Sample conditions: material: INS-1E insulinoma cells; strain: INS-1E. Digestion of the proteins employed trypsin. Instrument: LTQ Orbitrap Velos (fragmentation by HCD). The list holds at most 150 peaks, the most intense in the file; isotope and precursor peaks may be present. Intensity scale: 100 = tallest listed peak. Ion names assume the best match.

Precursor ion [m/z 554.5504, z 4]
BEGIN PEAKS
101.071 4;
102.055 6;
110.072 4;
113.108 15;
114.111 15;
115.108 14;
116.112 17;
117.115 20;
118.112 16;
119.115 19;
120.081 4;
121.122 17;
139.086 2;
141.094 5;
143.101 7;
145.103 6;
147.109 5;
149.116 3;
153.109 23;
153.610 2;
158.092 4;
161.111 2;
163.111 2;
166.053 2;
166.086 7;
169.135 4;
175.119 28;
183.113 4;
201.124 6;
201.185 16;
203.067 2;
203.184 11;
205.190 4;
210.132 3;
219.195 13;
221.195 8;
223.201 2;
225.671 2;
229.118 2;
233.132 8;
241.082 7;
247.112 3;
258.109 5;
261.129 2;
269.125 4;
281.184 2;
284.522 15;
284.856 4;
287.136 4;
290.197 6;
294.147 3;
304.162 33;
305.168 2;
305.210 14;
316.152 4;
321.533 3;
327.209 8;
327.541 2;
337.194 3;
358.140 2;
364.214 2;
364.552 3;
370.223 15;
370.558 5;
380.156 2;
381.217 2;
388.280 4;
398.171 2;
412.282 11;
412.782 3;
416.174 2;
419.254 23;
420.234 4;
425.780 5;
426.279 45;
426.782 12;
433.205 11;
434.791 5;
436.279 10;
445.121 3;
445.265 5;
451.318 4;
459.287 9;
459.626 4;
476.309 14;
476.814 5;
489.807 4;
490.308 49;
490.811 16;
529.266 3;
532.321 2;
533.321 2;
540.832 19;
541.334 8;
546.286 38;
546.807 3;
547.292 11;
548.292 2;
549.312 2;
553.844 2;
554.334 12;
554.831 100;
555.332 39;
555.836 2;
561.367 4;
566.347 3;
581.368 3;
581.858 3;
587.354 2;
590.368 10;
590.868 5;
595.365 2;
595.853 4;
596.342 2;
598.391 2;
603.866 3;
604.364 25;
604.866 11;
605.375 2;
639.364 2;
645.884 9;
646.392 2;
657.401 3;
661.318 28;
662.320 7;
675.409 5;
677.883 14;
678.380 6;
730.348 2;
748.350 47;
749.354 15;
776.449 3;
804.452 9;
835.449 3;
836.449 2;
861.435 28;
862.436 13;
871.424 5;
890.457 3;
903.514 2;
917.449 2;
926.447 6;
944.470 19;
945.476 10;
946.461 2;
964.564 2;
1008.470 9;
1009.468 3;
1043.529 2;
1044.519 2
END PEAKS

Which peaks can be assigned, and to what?
y(1) 175.119
y(2) 304.162
y(3) 433.205
y(4) 546.286
y(5) 661.318
y(6) 748.350
y(7) 861.435
y(8) 1008.470
b(1) 419.254
b(2) 2+ 426.279
b(3) 2+ 490.308
b(5) 2+ 604.364
b(6) 2+ 677.883
b(9) 2+ 835.449
y(1)-NH3 158.092
y(2)-NH3 287.136
y(3)-NH3 416.174
y(4)-NH3 529.266
y(6)-H2O 730.348
y(8)-CH4SO 944.470
y(9)-CH4SO 1043.529
y(12)-NH3 2+ 890.457
b(5)-H2O 2+ 595.365
b(5)-NH3 2+ 595.853
int(IS-H2O) 183.113
int(IS) 201.124
int(SD) 203.067
int(EV) 229.118
int(M(+15.99)I-CO) 233.132
int(VM(+15.99)) 247.112
int(QE) 258.109
int(M(+15.99)I) 261.129
int(ISD) 316.152
int(K(+304.21)Q) 561.367
immonium Q 101.071
immonium E 102.055
tag ion 305.210
tag reporter 113.108
tag reporter 114.111
tag reporter 115.108
tag reporter 116.112
tag reporter 117.115
tag reporter 118.112
tag reporter 119.115
tag reporter 121.122
y(2) iso1 305.168
b(2) 2+ iso1 426.782
b(3) 2+ iso1 490.811
y(4) iso1 547.292
y(4) iso2 548.292
b(5) 2+ iso1 604.866
b(5) 2+ iso2 605.375
y(5) iso1 662.320
b(6) 2+ iso1 678.380
y(6) iso1 749.354
y(7) iso1 862.436
y(8)-CH4SO iso1 945.476
y(8) iso1 1009.468
y(9)-CH4SO iso1 1044.519

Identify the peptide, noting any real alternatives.
(+304.21)-NK(+304.21)QEVM(+15.99)ISDLEER (prob. 99%)

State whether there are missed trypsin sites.
Yes: after K2 (1 in all).

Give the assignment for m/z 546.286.
That peak, m/z 546.286, is y(4): the last 4 residues (LEER), charge 1+.

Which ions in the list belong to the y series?
y1, y2, y3, y4, y5, y6, y7 and y8.

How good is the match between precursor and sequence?
Error -2.3 ppm vs. calculated m/z 554.5517.